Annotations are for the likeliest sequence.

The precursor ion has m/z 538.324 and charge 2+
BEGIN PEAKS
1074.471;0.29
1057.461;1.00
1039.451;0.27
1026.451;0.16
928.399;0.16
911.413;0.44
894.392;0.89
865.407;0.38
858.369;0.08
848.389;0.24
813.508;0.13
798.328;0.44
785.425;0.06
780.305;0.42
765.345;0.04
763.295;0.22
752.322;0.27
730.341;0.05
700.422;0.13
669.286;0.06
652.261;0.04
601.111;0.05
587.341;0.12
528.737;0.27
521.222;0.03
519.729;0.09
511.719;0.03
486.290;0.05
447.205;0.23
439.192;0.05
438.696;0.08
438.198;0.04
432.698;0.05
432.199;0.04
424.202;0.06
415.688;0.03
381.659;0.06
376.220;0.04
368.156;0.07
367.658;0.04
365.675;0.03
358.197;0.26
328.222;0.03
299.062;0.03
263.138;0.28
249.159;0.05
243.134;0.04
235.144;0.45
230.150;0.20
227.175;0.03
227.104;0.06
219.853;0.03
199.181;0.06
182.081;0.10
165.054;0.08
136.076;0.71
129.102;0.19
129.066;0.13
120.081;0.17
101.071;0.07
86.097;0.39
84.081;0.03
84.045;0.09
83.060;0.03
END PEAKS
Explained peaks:
358.197,y3 +PEL
486.290,y4 +K
587.341,y5 +T
700.422,y6 +I
813.508,y7 +I
263.138,b2 +VY
376.220,b3 +I
243.134,y2-H2O
235.144,a2
328.222,int(IIT)
84.045,imm(E-H2O)
84.081,imm(K-NH3)
86.097,imm(L/I)
136.076,imm(Y)
Likeliest peptide: VYIITKPEL [0.99]
PTMs: none; Formula: C52H86N10O14; Cleavages seen: 5 of 8; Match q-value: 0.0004; Order taken from the database: V1-Y2, P7-L9

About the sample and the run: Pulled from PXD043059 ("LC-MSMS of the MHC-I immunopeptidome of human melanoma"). The sample analysed here came from Homo sapiens. Protease digestion: not performed. MS/MS acquired on orbitrap.